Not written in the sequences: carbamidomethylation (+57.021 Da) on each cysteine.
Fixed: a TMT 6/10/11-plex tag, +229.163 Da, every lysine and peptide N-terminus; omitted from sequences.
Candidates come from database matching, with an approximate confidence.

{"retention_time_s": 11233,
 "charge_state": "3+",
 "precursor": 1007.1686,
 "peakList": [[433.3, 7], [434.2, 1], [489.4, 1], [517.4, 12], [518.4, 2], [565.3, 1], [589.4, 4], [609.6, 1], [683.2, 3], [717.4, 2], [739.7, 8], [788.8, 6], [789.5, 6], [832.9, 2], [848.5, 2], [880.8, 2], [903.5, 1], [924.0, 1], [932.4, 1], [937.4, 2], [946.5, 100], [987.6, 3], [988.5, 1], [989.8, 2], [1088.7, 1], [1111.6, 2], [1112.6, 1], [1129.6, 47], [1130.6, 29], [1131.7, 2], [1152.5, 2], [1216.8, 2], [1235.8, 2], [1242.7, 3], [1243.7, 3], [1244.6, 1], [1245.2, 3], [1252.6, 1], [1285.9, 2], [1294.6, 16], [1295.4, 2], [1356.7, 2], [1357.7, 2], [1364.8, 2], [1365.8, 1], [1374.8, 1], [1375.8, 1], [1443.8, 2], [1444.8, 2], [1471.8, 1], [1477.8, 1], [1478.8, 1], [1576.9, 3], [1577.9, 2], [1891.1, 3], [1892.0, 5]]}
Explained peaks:
- y3 +EER, 433.3
- y5 +GV, 589.4
- y6 +Q, 717.4
- y8 +DA, 903.5
- y10 +PE, 1129.6
- y11 +I, 1242.7
- y12 +N, 1356.7
- y13 +S, 1443.8
- b3 +SSI, 517.4
- b8, 987.6
- b11 +TFE, 1364.8
- b12 +I, 1477.8
- b13 +V, 1576.9
- b16 +SNI, 1891.1
- b16^2+, 946.5
- b23^2+, 1294.6
- y10-H2O, 1111.6
- y3 13C, 434.2
- b3 13C, 518.4
- b8 13C, 988.5
- y10-H2O 13C, 1112.6
- y10 13C, 1130.6
- y12 13C, 1357.7
- b11 13C, 1365.8
- y13 13C, 1444.8
- b13 13C, 1577.9
Possible peptides:
1. SSIPGCGVTFEIVSNIPEDAQGVEER | 99%
PTMs: only the fixed ones
Molecular formula: C126[13C]4H208N33[15N]O46S
Backbone bonds with an ion: 12 of 25
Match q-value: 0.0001
Order not shown by the fragments: S1-I3, P4-V8, T9-E11, P17-E18, D19-A20, G22-V23, E24-R26

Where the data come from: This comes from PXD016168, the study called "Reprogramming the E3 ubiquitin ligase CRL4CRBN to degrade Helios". The sample was prepared from Homo sapiens. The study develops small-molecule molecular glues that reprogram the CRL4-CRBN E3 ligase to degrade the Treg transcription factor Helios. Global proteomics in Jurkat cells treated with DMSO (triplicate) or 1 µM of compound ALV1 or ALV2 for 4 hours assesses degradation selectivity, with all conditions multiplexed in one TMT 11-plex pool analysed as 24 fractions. Conditions of this sample: run type: fraction series; strain: Jurkat; material: cells; health: T-cell acute lymphoblastic leukemia cell line; time: 4 hours; tmt channels: vehicle (DMSO) x3, ALV1 1 µM, ALV2 1 µM; fraction: 11. Digestion of the proteins employed trypsin. Instrument and fragmentation method: Orbitrap Fusion Lumos, CID. Fragment tolerance: 0.5 m/z.